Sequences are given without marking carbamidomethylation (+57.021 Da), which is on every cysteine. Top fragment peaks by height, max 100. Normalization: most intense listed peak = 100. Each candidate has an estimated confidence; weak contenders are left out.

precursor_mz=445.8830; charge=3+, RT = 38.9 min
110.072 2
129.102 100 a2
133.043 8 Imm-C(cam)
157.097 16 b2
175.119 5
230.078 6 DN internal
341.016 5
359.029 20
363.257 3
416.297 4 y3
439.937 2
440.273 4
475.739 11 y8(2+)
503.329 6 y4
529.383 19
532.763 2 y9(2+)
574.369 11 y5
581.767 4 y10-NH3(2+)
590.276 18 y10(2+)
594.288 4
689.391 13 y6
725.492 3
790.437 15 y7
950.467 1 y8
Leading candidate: GVDNCTDASLRK
Assignment confidence: very strong
PTMs: only the fixed ones; Calculated mass: 1334.6249 Da; Precursor error: +1.7 ppm; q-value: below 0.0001; Order not shown by the fragments: G1-V2, L10-K12

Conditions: The sample originates from Pseudomonas putida KT2440. Conditions of this sample: strain: PaW85 (KT2440 isogenic); material: whole cells; genotype: wild type; medium: M9 glucose + casamino acids; time: mid-log phase. Digestion was done with trypsin. Mass spectrometer: LTQ Orbitrap XL.